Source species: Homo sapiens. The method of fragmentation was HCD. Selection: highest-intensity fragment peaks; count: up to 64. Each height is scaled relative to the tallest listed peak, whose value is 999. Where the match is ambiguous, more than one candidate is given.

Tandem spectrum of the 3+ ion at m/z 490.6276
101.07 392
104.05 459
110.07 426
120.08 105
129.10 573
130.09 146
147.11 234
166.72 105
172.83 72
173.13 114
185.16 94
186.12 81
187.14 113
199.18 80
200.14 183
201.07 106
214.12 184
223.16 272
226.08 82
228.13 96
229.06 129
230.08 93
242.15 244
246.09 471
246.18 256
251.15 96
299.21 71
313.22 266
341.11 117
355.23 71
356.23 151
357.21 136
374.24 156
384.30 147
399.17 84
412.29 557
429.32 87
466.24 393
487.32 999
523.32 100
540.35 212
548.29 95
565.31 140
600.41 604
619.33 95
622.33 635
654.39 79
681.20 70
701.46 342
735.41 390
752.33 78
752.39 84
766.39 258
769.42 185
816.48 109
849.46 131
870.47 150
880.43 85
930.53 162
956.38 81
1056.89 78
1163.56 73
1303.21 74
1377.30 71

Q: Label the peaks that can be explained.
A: y1 (147.11); y2 (246.18); y3 (374.24); y4 (487.32); y5 (600.41); y6 (701.46); y7 (816.48); y8 (930.53); b2 (200.14); b3 (313.22); b4 (412.29); b5 (540.35); b6 (654.39); b7 (769.42); b8 (870.47); y1-H2O (129.10); y1-NH3 (130.09); y3-H2O (356.23); y3-NH3 (357.21); b5-NH3 (523.32); b7-NH3 (752.39); a4 (384.30); LLQ internal (355.23); Q immonium (101.07)

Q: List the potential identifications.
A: KALVQNDTLLQVK
Match probability: 0.99

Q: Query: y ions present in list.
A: y1, y2, y3, y4, y5, y6, y7 and y8.

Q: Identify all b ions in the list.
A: b2, b3, b4, b5, b6, b7 and b8.

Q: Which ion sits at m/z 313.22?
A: What appears at m/z 313.22 is b3, namely the first 3 residues (KAL), charge 1+.